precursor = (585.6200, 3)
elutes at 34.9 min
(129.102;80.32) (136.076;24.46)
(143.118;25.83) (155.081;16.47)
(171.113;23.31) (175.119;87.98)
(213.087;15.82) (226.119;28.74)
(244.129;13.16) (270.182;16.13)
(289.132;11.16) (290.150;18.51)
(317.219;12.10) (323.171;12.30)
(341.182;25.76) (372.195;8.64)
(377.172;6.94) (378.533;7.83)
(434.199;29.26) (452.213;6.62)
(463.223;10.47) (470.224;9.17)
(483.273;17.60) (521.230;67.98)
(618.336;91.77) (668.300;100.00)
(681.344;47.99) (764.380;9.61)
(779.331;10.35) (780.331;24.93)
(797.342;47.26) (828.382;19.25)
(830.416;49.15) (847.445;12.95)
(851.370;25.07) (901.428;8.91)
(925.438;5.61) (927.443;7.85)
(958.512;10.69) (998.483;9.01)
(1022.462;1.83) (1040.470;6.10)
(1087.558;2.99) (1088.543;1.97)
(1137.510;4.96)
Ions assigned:
- y6, 668.30
- b5, 618.34
- y1, 175.12
- y5, 521.23
- b7, 830.42
- y7, 797.34
- y4, 434.20
- int PDK, 341.18
- int PD, 213.09
- int DK, 244.13
- b8, 958.51
- y8++, 463.22
- y7-H2O, 779.33
- int PDKE, 470.22
- b3, 372.20
- y9, 1040.47
- y8, 925.44
- y10, 1137.51
- b9, 1087.56
- y9-H2O, 1022.46
Top candidate: TNRFVPDKEFSGSDR
Est. probability: 0.99
Modified residues: none; Elemental formula: C75H115N23O26; Monoisotopic mass: 1753.8384 Da; Matched intensity: 56%; Bonds covered: 9 of 14; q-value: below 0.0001; Protein: SNW domain-containing protein 1 (Snw1, Q9CSN1); Location: 469-483; Precursor neutral mass: 1753.838 Da; Residues whose order the peaks leave open: T1-R3, F4-V5, G12-D14

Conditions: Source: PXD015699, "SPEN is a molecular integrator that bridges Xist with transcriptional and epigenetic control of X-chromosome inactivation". The sample material stems from Mus musculus. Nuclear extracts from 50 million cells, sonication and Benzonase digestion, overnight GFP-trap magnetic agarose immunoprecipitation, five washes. The sample: material: nuclear extract; extract: GFP-trap immunoprecipitate. Proteins were cut into peptides with trypsin. For these measurements the instrument was Q Exactive HF-X and fragmentation was done by HCD.